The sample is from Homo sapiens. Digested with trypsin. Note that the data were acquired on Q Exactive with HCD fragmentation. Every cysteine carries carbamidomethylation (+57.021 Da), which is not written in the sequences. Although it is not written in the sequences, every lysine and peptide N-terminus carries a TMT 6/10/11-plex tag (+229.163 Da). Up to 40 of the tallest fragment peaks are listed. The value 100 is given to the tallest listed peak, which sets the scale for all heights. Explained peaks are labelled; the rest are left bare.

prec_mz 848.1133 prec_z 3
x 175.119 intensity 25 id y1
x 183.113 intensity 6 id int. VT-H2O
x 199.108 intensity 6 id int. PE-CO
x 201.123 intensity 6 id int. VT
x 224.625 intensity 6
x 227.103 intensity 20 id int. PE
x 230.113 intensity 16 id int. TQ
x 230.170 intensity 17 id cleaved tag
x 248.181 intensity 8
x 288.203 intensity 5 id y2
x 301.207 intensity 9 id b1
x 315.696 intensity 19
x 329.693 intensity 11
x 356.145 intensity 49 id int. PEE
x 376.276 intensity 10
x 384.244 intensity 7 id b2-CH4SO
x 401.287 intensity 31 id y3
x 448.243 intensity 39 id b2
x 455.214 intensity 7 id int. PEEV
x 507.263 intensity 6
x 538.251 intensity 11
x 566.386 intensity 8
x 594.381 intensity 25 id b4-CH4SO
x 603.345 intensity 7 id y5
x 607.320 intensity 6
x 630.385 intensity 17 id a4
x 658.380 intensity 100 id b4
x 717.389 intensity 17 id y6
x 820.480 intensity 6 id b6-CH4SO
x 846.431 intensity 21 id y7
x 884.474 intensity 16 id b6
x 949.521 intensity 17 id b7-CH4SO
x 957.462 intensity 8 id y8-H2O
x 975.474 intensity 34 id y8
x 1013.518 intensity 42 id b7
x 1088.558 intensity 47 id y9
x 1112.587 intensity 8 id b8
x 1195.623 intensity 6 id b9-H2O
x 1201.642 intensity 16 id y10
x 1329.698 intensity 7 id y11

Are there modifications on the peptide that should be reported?
Yes, the peptide is modified: oxidation on M2.

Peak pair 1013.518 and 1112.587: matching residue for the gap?
Measured gap 99.069 versus residue mass 99.068: a match to valine (V).

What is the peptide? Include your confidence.
* AM[Oxidation]PLPEEVTQILEENSDLIR: almost certain

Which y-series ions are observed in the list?
y1, y2, y3, y5, y6, y7, y8, y9, y10 and y11.

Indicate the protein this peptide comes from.
Elongation factor-like GTPase 1 (EFL1, Q7Z2Z2), residues 755 to 774.

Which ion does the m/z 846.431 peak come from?
m/z 846.431 is identified as y7, representing the last 7 residues (ENSDLIR), charge 1+.

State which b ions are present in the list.
b1, b2, b4, b6, b7 and b8.